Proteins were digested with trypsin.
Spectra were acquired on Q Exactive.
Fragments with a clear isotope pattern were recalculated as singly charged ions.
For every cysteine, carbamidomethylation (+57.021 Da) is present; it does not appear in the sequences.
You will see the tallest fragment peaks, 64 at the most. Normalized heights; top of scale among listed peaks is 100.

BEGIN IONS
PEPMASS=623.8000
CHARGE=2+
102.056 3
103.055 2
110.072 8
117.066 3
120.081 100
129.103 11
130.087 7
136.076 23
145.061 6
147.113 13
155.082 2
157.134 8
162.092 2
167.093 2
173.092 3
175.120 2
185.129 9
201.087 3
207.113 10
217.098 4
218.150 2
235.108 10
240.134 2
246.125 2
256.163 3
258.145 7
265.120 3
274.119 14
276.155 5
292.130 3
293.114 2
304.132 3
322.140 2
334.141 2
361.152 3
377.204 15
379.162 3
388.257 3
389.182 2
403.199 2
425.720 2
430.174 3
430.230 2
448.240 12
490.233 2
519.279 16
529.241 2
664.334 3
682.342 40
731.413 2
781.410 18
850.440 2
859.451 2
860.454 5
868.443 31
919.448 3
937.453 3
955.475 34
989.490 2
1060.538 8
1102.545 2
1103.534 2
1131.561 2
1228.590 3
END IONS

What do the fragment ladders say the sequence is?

For the precursor at m/z 623.8000 in charge state 2+, the neutral mass is 1245.585 Da.

y series, read from the C-terminus, beginning at water plus a proton (19.018):
y1 147.113: +128.095 = K
y2 276.155: +129.042 = E
y3 377.204: +101.049 = T
y4 448.240: +71.036 = A
y5 519.279: +71.039 = A
y6 682.342: +163.063 = Y
y7 781.410: +99.068 = V
y8 868.443: +87.033 = S
y9 955.475: +87.032 = S
y10 1102.545: +147.070 = F
Step from the final y ion to the whole peptide (MH+): 144.05 = tentatively G + S, order unknown

b ions: N-terminus first, starting mass one proton (1.007):
b2 145.061: +144.054 = tentatively G + S, order unknown
b3 292.130: +147.069 = F
b4 379.162: +87.032 = S

From these steps alone: {144.054}FSSVYAATEK.

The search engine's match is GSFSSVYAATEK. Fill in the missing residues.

Gap 144.054 -> GS (144.053)
Whole peptide: calculated 1245.588 Da, measured 1245.585.

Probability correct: 0.99
Fragment assignments: {"Imm-E": 102.056, "a2": 117.066, "Imm-F": 120.081, "y1-H2O": 129.103, "y1-NH3": 130.087, "Imm-Y": 136.076, "b2": 145.061, "y1": 147.113, "internal-AT-H2O": 155.082, "internal-AT": 173.092, "internal-SF-CO": 207.113, "internal-SF-H2O": 217.098, "internal-SF": 235.108, "y2-H2O": 258.145, "b3-H2O": 274.119, "y2": 276.155, "b3": 292.130, "internal-SFS-H2O": 304.132, "internal-SFS": 322.140, "b4-H2O": 361.152, "y3": 377.204, "b4": 379.162, "y8-H2O++": 425.720, "y4-H2O": 430.230, "y4": 448.240, "y5": 519.279, "y6-H2O": 664.334, "y6": 682.342, "y7": 781.410, "y8-H2O": 850.440, "y8": 868.443, "y9": 955.475, "y10": 1102.545}